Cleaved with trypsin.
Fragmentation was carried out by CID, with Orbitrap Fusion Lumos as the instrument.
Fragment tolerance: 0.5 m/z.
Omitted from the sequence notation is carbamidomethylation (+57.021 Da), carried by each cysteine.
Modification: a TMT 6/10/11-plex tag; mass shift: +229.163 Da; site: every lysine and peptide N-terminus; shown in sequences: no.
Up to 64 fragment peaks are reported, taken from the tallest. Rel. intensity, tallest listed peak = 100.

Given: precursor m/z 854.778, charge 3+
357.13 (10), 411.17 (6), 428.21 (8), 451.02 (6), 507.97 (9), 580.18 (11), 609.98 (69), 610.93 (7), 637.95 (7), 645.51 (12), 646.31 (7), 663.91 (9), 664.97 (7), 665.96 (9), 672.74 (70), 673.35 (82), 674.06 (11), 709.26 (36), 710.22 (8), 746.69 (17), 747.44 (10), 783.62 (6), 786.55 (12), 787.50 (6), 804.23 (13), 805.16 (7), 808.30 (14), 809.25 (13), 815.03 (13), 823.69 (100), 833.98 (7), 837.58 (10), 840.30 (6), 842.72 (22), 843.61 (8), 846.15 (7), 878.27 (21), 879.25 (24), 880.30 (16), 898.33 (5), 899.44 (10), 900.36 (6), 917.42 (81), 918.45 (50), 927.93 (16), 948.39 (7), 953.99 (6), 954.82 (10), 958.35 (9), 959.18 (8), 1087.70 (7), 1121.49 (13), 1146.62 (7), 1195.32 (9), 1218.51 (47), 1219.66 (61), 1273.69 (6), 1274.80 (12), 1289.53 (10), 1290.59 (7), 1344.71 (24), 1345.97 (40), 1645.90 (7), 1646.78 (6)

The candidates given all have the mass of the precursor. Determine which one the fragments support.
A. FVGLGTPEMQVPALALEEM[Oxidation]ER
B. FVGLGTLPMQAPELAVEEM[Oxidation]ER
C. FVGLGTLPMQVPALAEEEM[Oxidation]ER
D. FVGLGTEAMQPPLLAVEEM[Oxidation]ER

Option B: FVGLGTLPMQAPELAVEEM[Oxidation]ER.

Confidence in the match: confident, 99%
Interpreted peaks: y(14)++ (823.69) | b(11)++ (673.35) | b(7) (917.42) | y(10)++ (609.98) | b(7) 13C (918.45) | y(10) (1218.51) | y(5) (709.26) | b(11) (1344.71) | y(7) (879.25) | b(14)++ (842.72) | b(15)++ (878.27) | b(16)++ (927.93) | y(7) 13C (880.30) | y(6) (808.30) | y(9) (1121.49) | y(11)++ (645.51) | y(4) (580.18) | b(7)-H2O (899.44) | y(11) (1289.53) | b(8)++ (507.97) | b(11)-H2O++ (663.91) | y(5) 13C (710.22) | y(14) (1645.90) | y(11) 13C (1290.59) | b(7)-H2O 13C (900.36) | y(14) 13C (1646.78) | b(10) (1273.69) | y(3) (451.02)